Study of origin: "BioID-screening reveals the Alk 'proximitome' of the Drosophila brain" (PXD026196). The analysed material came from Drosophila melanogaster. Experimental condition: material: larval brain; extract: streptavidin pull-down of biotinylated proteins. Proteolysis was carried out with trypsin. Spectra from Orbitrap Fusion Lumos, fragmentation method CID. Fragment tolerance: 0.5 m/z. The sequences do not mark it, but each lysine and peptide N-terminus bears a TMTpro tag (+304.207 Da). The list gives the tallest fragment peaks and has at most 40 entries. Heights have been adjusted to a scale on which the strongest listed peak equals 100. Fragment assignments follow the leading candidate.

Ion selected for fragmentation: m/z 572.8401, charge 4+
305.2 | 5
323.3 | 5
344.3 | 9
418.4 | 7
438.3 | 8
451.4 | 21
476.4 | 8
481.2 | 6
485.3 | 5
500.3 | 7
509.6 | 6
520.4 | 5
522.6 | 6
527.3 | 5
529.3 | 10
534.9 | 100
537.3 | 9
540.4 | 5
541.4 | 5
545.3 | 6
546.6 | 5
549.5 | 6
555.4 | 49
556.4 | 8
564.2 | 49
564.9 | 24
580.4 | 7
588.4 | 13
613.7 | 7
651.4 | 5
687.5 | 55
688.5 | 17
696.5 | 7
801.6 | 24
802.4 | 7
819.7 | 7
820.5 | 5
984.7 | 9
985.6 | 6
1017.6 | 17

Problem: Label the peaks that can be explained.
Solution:
y1+ +K: 451.4
y2+ +E: 580.4
y3+ +A: 651.4
y6+ +HTQ: 1017.6
y11++: 801.6
y11+++: 534.9
b1+ +L: 418.4
b3+ +LG: 588.4
b4+ +V: 687.5
b4++: 344.3
b12++: 819.7
b4+ isotope: 688.5

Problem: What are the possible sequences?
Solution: LLGVPIM[Oxidation]VQHTQAEK
Posterior probability: 99%
Other possibilities: none